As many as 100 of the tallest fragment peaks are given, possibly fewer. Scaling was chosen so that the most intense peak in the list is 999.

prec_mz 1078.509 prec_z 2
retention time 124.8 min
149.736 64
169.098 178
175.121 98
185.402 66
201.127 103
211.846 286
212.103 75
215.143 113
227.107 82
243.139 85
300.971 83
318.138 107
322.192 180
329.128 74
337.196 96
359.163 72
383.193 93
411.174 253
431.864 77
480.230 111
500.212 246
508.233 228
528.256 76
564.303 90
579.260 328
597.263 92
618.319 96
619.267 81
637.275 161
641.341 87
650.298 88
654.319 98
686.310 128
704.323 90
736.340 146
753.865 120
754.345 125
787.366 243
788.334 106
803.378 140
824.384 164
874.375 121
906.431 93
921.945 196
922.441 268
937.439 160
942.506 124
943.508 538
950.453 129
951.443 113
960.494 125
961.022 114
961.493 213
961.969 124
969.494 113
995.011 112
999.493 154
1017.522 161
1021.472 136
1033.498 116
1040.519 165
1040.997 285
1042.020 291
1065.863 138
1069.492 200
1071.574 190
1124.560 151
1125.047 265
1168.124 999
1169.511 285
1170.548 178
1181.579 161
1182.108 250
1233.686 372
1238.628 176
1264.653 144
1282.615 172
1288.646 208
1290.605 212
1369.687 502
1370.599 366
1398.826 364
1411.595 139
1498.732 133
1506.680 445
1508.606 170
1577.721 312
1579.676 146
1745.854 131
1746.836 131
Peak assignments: 175.121 y1, 322.192 y2, 564.303 y4, 824.384 y6, 1169.511 y9, 1282.615 y10, 1506.680 y12, 1577.721 y13, 921.945 y16++, 950.453 y17++, 411.174 b4, 579.260 b6, 650.298 b7, 787.366 b8, 874.375 b9, 1069.492 p-H2O++, 922.441 y16++ iso1
Best candidate: C(pyrocam)LGPPAAHSLSEEMELEFR (prob. 75%) or anything else (prob. 25%)
Precursor neutral mass: 2155.003 Da

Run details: This one is from Homo sapiens. Human proximal tubular HK-2 cells were exposed to sodium oxalate (with sodium selenite also studied) to investigate oxalate-induced injury and ferroptosis by label-free proteomics. These runs hold untreated HK-2 cells and sodium oxalate-treated cells, three replicates each. Digested with trypsin. Fragmentation was carried out by HCD, with Q Exactive as the instrument.